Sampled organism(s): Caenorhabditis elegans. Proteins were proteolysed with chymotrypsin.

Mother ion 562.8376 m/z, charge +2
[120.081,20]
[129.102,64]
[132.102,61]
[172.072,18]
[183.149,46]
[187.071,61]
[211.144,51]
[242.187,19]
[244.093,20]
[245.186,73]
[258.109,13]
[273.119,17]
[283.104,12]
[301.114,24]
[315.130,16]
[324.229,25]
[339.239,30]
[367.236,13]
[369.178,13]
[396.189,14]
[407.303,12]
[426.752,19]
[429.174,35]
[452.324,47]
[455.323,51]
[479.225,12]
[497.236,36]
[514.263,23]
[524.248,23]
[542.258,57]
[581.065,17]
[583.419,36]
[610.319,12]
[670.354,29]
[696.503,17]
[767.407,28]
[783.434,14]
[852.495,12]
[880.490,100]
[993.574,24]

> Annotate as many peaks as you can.
132.10  y1
245.19  y2
455.32  y4
583.42  y5
696.50  y6
172.07  b3
301.11  b4
429.17  b5
542.26  b6
670.35  b7
767.41  b8
880.49  b9
993.57  b10
283.10  b4-H2O
524.25  b6-H2O
273.12  a4
514.26  a6
852.50  a9
183.15  int(PI-CO)
187.07  int(GE)
211.14  int(PI)
242.19  int(LK)
244.09  int(GGE)
258.11  int(EQ)
315.13  int(GEQ)
324.23  int(PIL)
339.24  int(LKP)
452.32  int(LKPI)

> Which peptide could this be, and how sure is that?
GGGEQLKPILL (secure, 99%)

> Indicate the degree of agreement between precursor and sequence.
Against the calculated m/z of 562.8373, the error is +0.5 ppm.

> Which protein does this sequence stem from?
PDZ domain-containing protein (C50F7.3, Q18755), residues 251 to 261.